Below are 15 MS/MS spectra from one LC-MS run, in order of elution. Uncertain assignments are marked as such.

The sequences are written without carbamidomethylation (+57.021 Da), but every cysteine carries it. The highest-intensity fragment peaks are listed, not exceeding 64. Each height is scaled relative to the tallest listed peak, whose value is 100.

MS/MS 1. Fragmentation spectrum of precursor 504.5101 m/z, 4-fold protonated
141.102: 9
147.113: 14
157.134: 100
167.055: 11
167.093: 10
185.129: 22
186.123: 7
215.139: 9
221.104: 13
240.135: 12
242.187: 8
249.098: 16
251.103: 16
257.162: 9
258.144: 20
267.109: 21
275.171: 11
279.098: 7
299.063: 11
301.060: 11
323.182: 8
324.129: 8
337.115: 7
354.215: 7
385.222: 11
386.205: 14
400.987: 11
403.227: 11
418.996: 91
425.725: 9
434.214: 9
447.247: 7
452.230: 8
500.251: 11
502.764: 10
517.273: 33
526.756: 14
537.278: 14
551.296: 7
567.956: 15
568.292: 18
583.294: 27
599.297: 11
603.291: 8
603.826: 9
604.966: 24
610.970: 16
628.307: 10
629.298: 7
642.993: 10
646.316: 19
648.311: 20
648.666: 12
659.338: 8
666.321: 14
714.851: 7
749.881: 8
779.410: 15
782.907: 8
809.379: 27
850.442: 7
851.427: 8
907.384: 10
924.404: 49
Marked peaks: none
Match: unknown
Measured neutral mass: 2014.011 Da

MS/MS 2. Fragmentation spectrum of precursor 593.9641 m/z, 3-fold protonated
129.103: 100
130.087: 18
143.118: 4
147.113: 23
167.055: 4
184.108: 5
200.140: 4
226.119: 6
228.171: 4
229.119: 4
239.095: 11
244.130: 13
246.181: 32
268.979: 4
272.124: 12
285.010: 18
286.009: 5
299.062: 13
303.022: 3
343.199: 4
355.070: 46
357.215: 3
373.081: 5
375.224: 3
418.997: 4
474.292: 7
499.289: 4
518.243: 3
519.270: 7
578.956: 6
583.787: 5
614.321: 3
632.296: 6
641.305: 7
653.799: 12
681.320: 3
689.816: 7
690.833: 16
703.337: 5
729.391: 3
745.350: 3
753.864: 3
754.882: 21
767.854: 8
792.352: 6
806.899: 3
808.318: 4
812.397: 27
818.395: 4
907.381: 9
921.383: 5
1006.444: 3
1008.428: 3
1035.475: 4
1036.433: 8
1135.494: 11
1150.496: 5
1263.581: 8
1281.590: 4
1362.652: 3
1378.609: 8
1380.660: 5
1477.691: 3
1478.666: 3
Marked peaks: none
Match: no reliable match
Measured neutral mass: 1778.870 Da

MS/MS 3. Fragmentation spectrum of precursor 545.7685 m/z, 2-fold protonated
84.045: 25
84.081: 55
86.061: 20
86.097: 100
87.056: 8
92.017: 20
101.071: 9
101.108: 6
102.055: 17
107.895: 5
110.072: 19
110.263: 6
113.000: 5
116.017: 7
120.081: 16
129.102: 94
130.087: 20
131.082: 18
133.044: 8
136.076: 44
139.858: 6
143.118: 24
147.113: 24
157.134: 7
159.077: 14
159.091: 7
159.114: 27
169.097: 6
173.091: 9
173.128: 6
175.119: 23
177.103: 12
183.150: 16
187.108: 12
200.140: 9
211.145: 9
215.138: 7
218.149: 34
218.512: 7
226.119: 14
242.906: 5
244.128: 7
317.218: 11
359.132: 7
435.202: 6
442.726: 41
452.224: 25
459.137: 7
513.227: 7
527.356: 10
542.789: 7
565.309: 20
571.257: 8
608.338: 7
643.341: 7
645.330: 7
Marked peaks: none
Match: no peptide assigned
Measured neutral mass: 1089.522 Da

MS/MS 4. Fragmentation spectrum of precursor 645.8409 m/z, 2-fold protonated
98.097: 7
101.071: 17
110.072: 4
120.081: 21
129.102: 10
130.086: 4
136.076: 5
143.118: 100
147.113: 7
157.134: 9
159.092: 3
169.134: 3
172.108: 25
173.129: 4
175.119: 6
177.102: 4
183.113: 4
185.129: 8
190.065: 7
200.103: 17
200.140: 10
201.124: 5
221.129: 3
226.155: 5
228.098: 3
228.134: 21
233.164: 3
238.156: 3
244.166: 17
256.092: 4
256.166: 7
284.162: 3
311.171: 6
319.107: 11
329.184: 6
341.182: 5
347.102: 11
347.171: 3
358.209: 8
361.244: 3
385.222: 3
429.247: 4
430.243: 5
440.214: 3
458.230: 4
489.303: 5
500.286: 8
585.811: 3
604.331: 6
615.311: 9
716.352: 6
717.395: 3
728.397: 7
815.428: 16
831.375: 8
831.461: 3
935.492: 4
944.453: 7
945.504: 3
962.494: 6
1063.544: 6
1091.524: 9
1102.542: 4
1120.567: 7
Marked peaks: none
Match: no reliable match
Measured neutral mass: 1289.667 Da

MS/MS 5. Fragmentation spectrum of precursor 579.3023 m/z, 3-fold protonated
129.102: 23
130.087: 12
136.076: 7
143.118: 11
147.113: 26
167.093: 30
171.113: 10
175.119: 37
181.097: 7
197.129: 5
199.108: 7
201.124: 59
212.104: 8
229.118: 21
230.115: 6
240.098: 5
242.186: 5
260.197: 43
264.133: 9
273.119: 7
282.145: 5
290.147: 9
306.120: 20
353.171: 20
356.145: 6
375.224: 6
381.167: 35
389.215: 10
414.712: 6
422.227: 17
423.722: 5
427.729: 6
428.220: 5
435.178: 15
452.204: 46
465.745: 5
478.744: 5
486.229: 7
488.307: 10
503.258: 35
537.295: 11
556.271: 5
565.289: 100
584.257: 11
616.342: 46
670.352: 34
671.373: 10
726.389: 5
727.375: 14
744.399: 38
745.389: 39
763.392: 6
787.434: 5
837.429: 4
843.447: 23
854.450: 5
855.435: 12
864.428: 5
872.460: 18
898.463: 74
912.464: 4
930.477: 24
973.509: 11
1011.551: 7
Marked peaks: none
Match: no peptide assigned
Measured neutral mass: 1734.885 Da

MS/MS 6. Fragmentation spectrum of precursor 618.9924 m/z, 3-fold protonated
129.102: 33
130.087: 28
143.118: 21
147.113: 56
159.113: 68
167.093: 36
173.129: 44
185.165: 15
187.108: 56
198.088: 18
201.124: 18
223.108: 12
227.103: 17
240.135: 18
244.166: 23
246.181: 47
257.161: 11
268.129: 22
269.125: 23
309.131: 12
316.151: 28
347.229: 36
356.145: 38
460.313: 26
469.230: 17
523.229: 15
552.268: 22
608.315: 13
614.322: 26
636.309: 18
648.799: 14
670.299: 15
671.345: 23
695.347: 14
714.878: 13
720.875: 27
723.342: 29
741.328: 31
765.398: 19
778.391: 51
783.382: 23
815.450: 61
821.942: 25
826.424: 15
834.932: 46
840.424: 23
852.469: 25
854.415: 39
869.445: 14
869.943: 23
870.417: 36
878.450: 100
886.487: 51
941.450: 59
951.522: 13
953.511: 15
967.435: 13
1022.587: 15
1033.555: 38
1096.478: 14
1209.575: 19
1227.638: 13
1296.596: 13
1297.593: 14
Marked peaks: none
Match: unknown
Measured neutral mass: 1853.955 Da

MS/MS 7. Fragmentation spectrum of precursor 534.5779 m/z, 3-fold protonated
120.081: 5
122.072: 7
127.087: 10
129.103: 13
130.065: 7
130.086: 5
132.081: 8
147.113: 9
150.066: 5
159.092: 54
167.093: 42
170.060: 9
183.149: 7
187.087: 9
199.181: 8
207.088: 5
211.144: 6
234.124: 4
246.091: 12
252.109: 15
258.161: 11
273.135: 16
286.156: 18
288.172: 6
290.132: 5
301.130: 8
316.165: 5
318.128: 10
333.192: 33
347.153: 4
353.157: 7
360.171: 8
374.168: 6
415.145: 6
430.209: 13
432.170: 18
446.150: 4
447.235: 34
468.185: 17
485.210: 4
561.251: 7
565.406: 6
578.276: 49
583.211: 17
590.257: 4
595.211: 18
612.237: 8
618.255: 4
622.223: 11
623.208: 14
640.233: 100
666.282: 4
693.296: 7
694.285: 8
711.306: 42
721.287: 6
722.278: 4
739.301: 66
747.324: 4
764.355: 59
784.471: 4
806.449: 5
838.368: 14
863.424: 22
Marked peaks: none
Match: not identified
Measured neutral mass: 1600.712 Da

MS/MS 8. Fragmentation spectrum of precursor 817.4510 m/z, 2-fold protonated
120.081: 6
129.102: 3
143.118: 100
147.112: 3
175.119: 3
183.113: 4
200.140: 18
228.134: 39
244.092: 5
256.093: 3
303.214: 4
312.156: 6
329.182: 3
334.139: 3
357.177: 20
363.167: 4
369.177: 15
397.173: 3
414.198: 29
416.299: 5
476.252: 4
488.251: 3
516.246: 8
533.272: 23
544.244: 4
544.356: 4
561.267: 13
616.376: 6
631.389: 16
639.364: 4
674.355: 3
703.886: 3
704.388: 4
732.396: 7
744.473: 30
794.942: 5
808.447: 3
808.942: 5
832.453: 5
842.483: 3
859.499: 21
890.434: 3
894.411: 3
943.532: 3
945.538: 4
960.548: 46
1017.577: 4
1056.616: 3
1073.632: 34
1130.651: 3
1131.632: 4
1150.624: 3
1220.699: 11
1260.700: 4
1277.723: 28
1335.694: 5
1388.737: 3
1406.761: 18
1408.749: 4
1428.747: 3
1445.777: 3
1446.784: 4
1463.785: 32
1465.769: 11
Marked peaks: none
Match: not identified
Measured neutral mass: 1632.887 Da

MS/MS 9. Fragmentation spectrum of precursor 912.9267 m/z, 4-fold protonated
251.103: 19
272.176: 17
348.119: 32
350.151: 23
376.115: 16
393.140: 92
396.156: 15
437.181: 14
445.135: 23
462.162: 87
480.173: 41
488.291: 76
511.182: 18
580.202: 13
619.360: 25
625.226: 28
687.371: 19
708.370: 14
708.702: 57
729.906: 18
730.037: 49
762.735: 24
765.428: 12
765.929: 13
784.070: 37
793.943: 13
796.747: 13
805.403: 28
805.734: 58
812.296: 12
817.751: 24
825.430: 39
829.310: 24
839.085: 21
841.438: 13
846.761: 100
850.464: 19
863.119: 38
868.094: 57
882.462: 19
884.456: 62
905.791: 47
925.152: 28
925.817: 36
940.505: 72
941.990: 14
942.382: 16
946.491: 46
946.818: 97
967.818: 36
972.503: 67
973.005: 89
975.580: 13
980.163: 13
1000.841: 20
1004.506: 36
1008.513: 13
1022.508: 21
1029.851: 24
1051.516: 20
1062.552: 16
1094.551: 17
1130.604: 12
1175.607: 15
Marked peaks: none
Match: no reliable match
Measured neutral mass: 3647.678 Da

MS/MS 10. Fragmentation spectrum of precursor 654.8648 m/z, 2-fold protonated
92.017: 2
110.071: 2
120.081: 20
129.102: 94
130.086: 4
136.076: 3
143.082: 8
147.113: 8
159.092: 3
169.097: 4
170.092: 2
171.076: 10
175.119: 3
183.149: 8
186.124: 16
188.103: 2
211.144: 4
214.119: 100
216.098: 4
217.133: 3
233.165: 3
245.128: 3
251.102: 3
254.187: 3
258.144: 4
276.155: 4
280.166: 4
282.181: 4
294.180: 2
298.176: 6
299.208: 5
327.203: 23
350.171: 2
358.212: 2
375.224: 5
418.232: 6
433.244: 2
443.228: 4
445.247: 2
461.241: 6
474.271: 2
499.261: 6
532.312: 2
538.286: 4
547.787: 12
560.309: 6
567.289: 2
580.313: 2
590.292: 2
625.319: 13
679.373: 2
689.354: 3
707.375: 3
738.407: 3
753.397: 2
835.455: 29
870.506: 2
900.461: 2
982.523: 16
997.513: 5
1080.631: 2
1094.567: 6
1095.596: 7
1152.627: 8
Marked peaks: none
Match: no reliable match
Measured neutral mass: 1307.715 Da

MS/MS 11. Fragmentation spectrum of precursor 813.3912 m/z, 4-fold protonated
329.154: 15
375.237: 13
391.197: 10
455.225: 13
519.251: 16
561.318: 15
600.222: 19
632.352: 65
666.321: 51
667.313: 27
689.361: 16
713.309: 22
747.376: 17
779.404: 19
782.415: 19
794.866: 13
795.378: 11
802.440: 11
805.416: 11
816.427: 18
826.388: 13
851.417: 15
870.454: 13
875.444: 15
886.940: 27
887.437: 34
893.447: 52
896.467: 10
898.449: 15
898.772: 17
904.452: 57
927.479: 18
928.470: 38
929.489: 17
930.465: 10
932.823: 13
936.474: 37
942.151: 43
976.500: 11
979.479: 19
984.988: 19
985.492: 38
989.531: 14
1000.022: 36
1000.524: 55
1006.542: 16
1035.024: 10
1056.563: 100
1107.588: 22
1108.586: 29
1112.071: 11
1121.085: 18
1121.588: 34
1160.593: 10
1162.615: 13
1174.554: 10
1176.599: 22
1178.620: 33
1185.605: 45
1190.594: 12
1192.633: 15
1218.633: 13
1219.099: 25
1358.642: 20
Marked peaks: none
Match: unknown
Measured neutral mass: 3249.536 Da
Seems to contain ions of: DGRPLKDGPNIQTSFLDNVATLNIFQTDR (4+), giving 329.154 is b3; 391.197 is y3; 519.251 is y4; 666.321 is y5; 779.404 is y6; 782.415 is b7; 893.447 is y7; 1178.620 is y10

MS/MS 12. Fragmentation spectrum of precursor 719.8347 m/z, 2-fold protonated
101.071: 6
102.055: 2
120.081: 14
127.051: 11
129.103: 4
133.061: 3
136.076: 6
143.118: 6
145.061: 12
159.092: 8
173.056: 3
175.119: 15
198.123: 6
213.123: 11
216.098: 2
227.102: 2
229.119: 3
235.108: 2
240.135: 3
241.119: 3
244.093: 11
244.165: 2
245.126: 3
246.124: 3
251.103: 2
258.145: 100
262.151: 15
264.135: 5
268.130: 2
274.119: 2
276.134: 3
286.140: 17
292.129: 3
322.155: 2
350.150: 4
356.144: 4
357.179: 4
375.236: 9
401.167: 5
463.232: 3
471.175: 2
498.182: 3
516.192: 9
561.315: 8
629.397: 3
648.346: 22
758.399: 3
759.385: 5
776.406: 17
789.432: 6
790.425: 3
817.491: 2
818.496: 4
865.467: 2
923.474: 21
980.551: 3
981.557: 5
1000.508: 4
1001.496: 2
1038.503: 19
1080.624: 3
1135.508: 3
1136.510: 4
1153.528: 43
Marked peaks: none
Match: no confident match
Measured neutral mass: 1437.655 Da

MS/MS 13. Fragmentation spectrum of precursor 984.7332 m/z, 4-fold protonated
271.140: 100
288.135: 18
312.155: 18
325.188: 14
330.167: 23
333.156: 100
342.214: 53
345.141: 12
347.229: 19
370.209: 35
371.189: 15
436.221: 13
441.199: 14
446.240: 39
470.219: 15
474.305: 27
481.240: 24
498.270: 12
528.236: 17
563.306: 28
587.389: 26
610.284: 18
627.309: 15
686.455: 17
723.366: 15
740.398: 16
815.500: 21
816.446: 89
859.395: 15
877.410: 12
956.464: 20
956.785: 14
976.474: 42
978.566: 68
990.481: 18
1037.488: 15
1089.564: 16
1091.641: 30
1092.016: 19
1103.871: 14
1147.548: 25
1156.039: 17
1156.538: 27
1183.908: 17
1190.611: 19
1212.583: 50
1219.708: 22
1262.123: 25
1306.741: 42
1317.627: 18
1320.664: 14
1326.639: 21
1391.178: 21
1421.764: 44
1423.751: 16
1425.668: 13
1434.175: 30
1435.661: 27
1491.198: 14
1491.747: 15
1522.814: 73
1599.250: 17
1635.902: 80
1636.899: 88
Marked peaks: none
Match: no reliable match
Measured neutral mass: 3934.904 Da

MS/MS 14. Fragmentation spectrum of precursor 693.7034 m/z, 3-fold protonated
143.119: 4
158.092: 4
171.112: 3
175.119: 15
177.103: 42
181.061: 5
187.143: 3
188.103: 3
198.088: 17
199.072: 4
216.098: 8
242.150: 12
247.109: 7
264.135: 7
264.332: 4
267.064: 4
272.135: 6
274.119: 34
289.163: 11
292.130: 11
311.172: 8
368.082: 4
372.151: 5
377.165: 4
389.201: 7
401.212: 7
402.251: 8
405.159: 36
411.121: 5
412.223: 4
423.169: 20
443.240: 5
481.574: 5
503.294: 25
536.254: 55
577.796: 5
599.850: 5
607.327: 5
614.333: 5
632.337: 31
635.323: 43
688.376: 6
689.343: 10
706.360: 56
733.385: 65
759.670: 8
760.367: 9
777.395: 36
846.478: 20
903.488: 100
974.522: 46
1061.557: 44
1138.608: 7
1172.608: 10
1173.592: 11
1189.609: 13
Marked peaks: none
Match: not identified
Measured neutral mass: 2078.088 Da

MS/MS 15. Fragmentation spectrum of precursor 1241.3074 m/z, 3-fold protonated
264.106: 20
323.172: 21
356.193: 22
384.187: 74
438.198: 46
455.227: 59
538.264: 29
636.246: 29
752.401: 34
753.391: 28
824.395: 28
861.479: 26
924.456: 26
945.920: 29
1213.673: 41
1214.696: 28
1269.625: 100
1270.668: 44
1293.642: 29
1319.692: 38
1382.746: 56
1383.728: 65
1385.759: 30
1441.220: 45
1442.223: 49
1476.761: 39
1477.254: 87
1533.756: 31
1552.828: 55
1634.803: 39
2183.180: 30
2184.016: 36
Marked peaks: none
Match: no peptide assigned
Measured neutral mass: 3720.900 Da

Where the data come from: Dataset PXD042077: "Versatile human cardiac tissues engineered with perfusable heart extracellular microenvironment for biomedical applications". This sample is of Sus scrofa domesticus origin. Decellularized porcine heart extracellular matrix (HEM) hydrogel, used as a scaffold for engineered human cardiac tissues, was profiled by bottom-up proteomics. The design tests reproducibility across production batches from one donor (A#1–A#3) and across different donor hearts (A, B, C). Recorded for this sample: material: decellularized heart extracellular matrix hydrogel. Proteins were digested with trypsin. Spectra were acquired by HCD fragmentation; the instrument was Q Exactive HF.